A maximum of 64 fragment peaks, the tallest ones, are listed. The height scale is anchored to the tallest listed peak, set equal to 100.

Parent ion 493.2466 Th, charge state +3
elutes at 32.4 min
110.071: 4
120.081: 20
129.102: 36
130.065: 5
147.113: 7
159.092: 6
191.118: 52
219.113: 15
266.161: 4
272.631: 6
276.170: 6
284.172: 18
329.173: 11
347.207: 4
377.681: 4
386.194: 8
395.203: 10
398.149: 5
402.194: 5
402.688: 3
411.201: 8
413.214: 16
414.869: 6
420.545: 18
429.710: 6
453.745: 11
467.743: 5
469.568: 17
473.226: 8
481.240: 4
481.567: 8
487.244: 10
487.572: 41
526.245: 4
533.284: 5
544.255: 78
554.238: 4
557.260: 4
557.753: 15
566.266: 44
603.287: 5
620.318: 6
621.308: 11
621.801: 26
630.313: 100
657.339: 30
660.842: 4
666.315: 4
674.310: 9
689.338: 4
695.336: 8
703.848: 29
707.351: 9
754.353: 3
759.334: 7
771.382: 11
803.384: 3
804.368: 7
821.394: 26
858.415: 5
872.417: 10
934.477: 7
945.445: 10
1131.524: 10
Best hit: AFKWSSNLMEHK
Conf.: 0.99
Lower-ranked matches: nothing close
Modifications: none | Formula: C67H100N18O18S | Calculated mass: 1476.7184 Da | Precursor error: -0.3 ppm | Matched intensity: 92% | Bonds covered: 11 of 11 | Measured neutral mass: 1476.718 Da | Order not shown by the fragments: none
Peaks accounted for:
110.071	imm H
120.081	imm F
129.102	y1-H2O
147.113	y1
159.092	imm W
191.118	a2
219.113	b2
266.161	y2-H2O
272.631	y4^2+
276.170	internal-FK
284.172	y2
329.173	y5^2+
347.207	b3
377.681	y6-NH3^2+
386.194	y6^2+
395.203	y3-H2O
398.149	internal-MEH
402.194	b7-H2O^2+
402.688	b7-NH3^2+
411.201	b7^2+
413.214	y3
420.545	y10^3+
429.710	y7^2+
467.743	b8^2+
469.568	y11^3+
473.226	y8^2+
487.244	p-H2O^3+
487.572	p-NH3^3+
526.245	y4-H2O
533.284	b4
544.255	y4
557.260	y9-H2O^2+
557.753	y9-NH3^2+
566.266	y9^2+
603.287	b5-NH3
620.318	b5
621.308	y10-H2O^2+
621.801	y10-NH3^2+
630.313	y10^2+
657.339	y5
666.315	b11^2+
689.338	b6-H2O
695.336	y11-NH3^2+
703.848	y11^2+
707.351	b6
754.353	y6-NH3
771.382	y6
803.384	b7-H2O
804.368	b7-NH3
821.394	b7
858.415	y7
934.477	b8
945.445	y8
1131.524	y9

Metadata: The sample: run type: standard. Fragmentation was done with HCD. The sample consists of synthetic peptides.